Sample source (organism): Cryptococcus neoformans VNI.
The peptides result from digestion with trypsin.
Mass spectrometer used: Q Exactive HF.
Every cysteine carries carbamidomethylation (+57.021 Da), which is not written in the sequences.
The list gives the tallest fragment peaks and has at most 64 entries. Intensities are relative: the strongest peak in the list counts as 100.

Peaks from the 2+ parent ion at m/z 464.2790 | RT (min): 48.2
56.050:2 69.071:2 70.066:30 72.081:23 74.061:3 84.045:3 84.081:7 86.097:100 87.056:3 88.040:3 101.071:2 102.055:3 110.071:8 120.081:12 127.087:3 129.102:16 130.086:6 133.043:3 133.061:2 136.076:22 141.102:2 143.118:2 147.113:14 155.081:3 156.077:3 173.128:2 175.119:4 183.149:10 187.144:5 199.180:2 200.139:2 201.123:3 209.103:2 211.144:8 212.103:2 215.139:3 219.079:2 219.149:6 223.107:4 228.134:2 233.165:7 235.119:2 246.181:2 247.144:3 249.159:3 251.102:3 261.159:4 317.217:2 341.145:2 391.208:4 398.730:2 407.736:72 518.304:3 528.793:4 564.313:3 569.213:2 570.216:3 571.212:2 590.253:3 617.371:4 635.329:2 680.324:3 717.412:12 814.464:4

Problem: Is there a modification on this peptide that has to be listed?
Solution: Negative.

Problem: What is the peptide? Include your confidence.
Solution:
  LPGSVEVVK | 0.98

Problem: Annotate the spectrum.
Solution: 147.113 y1+ +K, 246.181 y2+ +V, 717.412 y7+, 814.464 y8+ +P, 407.736 y8++, 211.144 b2+ +LP, 129.102 y1-H2O+, 130.086 y1-NH3+, 398.730 y8-H2O++, 183.149 a2+, 127.087 int. PG-CO, 155.081 int. PG, 70.066 imm(P), 72.081 imm(V), 84.045 imm(E-H2O), 84.081 imm(K-NH3), 86.097 imm(L/I), 102.055 imm(E)

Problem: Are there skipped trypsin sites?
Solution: No.

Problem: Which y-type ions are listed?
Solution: y1, y2, y7 and y8.

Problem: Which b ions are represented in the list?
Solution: b2.

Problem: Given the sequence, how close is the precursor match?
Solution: From the calculated m/z, 464.2791, an error of -0.3 ppm follows.